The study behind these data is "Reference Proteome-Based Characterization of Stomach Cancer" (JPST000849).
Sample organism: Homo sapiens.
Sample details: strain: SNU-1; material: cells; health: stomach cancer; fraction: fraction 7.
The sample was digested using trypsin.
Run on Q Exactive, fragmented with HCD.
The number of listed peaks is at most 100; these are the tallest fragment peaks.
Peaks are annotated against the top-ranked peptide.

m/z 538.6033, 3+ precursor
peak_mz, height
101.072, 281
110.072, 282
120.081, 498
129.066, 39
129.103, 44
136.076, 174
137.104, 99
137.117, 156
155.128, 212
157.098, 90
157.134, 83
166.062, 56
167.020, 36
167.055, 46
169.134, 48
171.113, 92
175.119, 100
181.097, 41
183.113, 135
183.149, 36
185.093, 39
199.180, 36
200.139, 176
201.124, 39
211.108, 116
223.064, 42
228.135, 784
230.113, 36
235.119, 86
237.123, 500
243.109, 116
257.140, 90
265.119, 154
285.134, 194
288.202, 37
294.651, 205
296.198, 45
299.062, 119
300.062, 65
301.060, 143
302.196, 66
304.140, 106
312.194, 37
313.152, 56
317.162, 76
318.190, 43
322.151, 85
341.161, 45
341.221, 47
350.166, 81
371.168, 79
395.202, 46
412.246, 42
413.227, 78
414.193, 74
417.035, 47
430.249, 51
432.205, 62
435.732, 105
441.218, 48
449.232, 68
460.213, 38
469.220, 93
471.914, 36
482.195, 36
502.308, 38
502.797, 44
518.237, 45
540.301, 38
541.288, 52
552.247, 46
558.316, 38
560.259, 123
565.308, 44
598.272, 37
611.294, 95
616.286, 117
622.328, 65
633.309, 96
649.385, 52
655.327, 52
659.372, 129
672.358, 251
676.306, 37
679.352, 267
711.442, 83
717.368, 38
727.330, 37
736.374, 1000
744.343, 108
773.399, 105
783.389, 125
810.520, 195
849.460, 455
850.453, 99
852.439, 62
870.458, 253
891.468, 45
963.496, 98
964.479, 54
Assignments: 155.128 is y1 +K(+8), 302.196 is y2 +F, 430.249 is y3 +Q, 558.316 is y4 +Q, 672.358 is y5 +N, 773.399 is y6 +T, 870.458 is y7 +P, 435.732 is y7++, 185.093 is b2 +SP, 322.151 is b3 +H, 469.220 is b4 +F, 616.286 is b5 +F, 744.343 is b6 +Q, 137.117 is y1-H2O, 412.246 is y3-H2O, 413.227 is y3-NH3, 540.301 is y4-H2O, 541.288 is y4-NH3, 655.327 is y5-NH3, 852.439 is y7-H2O, 304.140 is b3-H2O, 598.272 is b5-H2O, 727.330 is b6-NH3, 157.098 is a2, 313.152 is internal-PTN, 371.168 is internal-NQQ, 432.205 is internal-HFF, 518.237 is internal-NQQF, 560.259 is internal-HFFQ, 101.072 is Imm-Q, 110.072 is Imm-H, 120.081 is Imm-F
First choice: SPHFFQPTNQQFK(+8) [very high]
Precursor mass error: +0.2 ppm | Share of listed intensity explained: 32% | Measured neutral mass: 1612.788 Da